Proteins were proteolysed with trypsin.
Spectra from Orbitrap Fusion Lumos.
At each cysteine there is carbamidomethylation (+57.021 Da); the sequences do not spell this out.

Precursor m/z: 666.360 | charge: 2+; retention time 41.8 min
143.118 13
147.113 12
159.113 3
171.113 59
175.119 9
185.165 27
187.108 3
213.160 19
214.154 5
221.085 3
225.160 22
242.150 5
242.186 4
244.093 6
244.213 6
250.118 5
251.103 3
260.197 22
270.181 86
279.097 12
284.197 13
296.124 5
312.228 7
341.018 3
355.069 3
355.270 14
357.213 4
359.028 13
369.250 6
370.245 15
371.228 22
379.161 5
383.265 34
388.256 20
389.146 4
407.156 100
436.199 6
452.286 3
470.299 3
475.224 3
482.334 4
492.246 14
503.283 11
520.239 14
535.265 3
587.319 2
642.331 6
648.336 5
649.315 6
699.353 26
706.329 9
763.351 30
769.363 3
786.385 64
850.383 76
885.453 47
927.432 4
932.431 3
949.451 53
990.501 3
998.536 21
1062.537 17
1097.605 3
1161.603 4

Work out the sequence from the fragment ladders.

Converting the precursor at m/z 666.360 (2+) to neutral mass gives 1330.705 Da.

Reading the y ions from the C-terminus, with water plus a proton (19.018) as the start:
y1 175.119: +156.101 = R
y3 436.199: +261.080 = maybe C(+57.02) + T, or M(+15.99) + N; order not shown
y4 535.265: +99.066 = V
y5 649.315: +114.050 = N
y6 706.329: +57.014 = G
y7 763.351: +57.022 = G
y8 850.383: +87.032 = S
y9 949.451: +99.068 = V
y10 1062.537: +113.086 = L/I
y11 1161.603: +99.066 = V
Step from the final y ion to the whole peptide (MH+): 170.11 = maybe A + V, or G + L/I; order not shown

b-ion ladder, read starting at the N-terminus, from a single proton (1.007):
b2 171.113: +170.106 = maybe A + V, or G + L/I; order not shown
b3 270.181: +99.068 = V
b4 383.265: +113.084 = L/I
b5 482.334: +99.069 = V

What the steps support is (170.106 Da)VLVSGGNV(261.080 Da)R; they leave the rest open. L stands for leucine or isoleucine, which have the same mass.

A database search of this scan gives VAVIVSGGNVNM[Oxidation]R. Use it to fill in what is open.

170.106 = VA (calculated 170.106)
261.080 = NM[Oxidation] (calculated 261.078)
Calculated mass 1330.703 Da; observed 1330.705 Da.

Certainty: firm
Fragment annotation:
mz,ion
143.118,a2
159.113,internal-VS-CO
171.113,b2
175.119,y1
185.165,internal-VI-CO
187.108,internal-VS
213.160,internal-VI
242.186,a3
270.181,b3
284.197,internal-AVI
312.228,internal-VIV
355.270,a4
357.213,internal-IVSG
383.265,b4
436.199,y3
482.334,b5
535.265,y4
642.331,y6-CH4SO
649.315,y5
699.353,y7-CH4SO
706.329,y6
763.351,y7
786.385,y8-CH4SO
850.383,y8
885.453,y9-CH4SO
932.431,y9-NH3
949.451,y9
998.536,y10-CH4SO
1062.537,y10
1097.605,y11-CH4SO
1161.603,y11